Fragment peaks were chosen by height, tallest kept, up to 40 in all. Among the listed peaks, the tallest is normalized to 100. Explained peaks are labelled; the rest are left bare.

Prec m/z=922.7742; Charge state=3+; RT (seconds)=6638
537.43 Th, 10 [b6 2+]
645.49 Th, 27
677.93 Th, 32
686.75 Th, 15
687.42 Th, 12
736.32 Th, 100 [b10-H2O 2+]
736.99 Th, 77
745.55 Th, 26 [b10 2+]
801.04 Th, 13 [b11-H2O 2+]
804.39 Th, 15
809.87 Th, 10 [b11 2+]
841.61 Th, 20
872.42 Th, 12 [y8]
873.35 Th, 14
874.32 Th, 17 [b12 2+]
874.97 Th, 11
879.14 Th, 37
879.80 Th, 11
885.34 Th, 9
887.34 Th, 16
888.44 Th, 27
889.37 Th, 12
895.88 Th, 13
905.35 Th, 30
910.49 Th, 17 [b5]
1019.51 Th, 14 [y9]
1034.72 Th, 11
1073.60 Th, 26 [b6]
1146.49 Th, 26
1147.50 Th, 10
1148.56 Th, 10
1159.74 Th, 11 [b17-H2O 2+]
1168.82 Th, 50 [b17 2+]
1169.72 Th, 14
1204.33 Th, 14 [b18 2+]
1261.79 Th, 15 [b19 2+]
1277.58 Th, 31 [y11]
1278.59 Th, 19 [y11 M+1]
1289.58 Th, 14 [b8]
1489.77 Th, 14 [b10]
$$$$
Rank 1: [TMTpro]-DIETFYN[Deamidated]TTVEEM[Oxidation]PMNVADLI
Confidence in the match: tentative
Not ruled out: [TMTpro]-DIETFYN[Deamidated]TTVEEMPM[Oxidation]NVADLI [tentative]; [TMTpro]-DIETFYN[Deamidated]TTVEEMP[Oxidation]MNVADLI [doubtful]
From protein: Eukaryotic initiation factor 4A-II (EIF4A2, Q14240) | Position in protein: 387-407

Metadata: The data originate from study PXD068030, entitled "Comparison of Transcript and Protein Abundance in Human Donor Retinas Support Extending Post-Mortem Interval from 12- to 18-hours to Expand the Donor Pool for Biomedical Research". Organism(s): Homo sapiens. The sample: material: retina (macular punch inferior to fovea); mixed in multiplex: post-mortem interval 12 h and 18 h, 7 donors; fraction: high pH fraction 20% acetonitrile. Protein cleavage by trypsin. The spectra come from Orbitrap Eclipse, and fragmentation was by CID. The fragment scans are low resolution (about ±0.5 m/z).